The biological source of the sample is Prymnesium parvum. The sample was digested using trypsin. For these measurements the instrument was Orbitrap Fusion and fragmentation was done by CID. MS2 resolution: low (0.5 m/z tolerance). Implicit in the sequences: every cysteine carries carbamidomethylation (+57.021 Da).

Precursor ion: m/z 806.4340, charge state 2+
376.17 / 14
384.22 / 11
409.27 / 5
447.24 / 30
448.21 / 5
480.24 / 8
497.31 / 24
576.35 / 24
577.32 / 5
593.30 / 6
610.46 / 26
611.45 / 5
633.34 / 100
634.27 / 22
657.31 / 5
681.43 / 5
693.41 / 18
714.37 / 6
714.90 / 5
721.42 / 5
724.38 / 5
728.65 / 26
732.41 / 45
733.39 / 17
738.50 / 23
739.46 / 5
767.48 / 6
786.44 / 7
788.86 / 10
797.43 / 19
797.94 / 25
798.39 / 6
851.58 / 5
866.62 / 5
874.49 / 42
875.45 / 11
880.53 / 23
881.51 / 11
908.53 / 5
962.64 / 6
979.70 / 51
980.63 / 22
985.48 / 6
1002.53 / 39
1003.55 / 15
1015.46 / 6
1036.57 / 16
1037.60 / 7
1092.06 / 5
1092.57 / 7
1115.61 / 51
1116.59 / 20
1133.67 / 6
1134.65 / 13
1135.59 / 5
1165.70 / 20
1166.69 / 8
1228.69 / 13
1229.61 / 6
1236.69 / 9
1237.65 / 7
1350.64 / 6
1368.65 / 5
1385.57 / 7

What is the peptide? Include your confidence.
LAAQILQAAVGEANDK 0.99

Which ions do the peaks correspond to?
ion	m/z
y3	376.17
b4	384.22
y4	447.24
y4 isotope	448.21
b5-NH3	480.24
b5	497.31
y5	576.35
y5 isotope	577.32
b6-NH3	593.30
b6	610.46
b6 isotope	611.45
y6	633.34
y6 isotope	634.27
b7-NH3	721.42
y7	732.41
y7 isotope	733.39
b7	738.50
b7 isotope	739.46
y8-NH3	786.44
parent-H2O²⁺	797.43
y9	874.49
y9 isotope	875.45
b9	880.53
b9 isotope	881.51
b10-NH3	962.64
b10	979.70
b10 isotope	980.63
y10-NH3	985.48
y10	1002.53
y10 isotope	1003.55
b11	1036.57
b11 isotope	1037.60
y11	1115.61
y11 isotope	1116.59
b12	1165.70
b12 isotope	1166.69
y12	1228.69
y12 isotope	1229.61
b13	1236.69
b13 isotope	1237.65
b14	1350.64